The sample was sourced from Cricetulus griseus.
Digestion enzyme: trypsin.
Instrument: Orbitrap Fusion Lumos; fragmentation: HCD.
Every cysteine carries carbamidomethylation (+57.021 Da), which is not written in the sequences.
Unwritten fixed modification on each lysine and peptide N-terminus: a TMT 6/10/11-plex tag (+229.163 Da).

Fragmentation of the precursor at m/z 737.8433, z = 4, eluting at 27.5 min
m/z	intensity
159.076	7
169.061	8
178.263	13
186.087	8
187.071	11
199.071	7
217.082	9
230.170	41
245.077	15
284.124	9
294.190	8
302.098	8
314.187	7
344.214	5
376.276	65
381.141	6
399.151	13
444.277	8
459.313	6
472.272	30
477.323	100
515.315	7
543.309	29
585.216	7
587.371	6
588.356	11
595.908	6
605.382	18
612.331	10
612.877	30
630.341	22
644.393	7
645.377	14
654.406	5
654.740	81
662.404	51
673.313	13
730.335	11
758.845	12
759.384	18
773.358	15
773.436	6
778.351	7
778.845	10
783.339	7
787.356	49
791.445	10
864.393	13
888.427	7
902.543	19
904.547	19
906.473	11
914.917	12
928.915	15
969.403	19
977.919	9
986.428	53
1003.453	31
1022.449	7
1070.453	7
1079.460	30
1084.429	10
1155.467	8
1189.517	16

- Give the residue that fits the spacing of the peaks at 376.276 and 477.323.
  With a residue mass of 101.048, threonine (T) matches the gap of 101.047.

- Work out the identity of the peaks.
  159.076 → int AS
186.087 → int GQ
187.071 → int DA
199.071 → int SE-H2O
217.082 → int SE
230.170 → cleaved tag
245.077 → int ED
284.124 → int PGE
294.190 → y3-H2O++
302.098 → int DAD
344.214 → b2
376.276 → y1
399.151 → int PGED
444.277 → a3
459.313 → y2-H2O
472.272 → b3
477.323 → y2
515.315 → a4
543.309 → b4
585.216 → int PGEDAD
587.371 → y3-H2O
588.356 → y3-NH3
605.382 → y3
612.331 → b5-H2O
630.341 → b5
644.393 → y4-H2O
645.377 → y4-NH3
662.404 → y4
673.313 → b11++
730.335 → b12++
758.845 → b13++
759.384 → b6
773.436 → y5-H2O
778.351 → b14-H2O++
778.845 → b14-NH3++
787.356 → b14++
791.445 → y5
864.393 → b16++
888.427 → b7
906.473 → y6
928.915 → b17++
977.919 → b18-NH3++
986.428 → b18++
1003.453 → b8
1022.449 → y18-NH3++
1070.453 → b20-H2O++
1079.460 → b20++
1189.517 → b10

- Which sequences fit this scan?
  GGQASEEDADRNGGPGEDADEGQTK [0.99]

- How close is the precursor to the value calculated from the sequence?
  Compared with the calculated m/z (737.8431), the error amounts to +0.3 ppm.

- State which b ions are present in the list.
  b2, b3, b4, b5, b6, b7, b8, b10, b11, b12, b13, b14, b16, b17, b18 and b20.

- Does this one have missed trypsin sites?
  1 (after R11).

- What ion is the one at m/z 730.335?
  mz=730.335; ion=b12++; description=the first 12 residues (GGQASEEDADRN), charge 2+